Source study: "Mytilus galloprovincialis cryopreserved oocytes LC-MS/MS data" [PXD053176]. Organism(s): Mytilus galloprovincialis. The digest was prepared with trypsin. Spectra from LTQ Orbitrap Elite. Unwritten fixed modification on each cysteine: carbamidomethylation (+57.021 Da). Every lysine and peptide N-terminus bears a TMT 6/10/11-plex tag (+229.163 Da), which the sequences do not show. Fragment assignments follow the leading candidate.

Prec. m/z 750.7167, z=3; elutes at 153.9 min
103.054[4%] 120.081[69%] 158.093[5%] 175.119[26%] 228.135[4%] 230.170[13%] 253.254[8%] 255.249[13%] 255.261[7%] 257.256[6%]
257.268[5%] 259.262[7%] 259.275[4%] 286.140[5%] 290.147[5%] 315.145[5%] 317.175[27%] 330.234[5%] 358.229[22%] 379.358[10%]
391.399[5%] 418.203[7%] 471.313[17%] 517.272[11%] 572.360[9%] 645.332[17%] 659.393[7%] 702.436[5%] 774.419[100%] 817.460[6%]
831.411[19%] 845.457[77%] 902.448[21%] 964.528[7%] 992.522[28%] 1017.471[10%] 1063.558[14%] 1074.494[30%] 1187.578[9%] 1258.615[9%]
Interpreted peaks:
175.119  y1
290.147  y2
418.203  y3
517.272  y4
645.332  y5
831.411  y6
902.448  y7
1017.471  y8
1074.494  y9
1187.578  y10
1258.615  y11
358.229  b1
471.313  b2
572.360  b3
659.393  b4
774.419  b5
845.457  b6
992.522  b7
1063.558  b8
158.093  y1-NH3
330.234  a1
817.460  a6
964.528  a7
228.135  int QV
286.140  int LGN(deam)
315.145  int WQ
120.081  F immonium
230.170  whole tag
Possible identities:
1. QITSDAFALGN(deam)AWQVQDR | 99%
Backbone bonds with an ion: 17 of 17
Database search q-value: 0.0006
Order taken from the database: none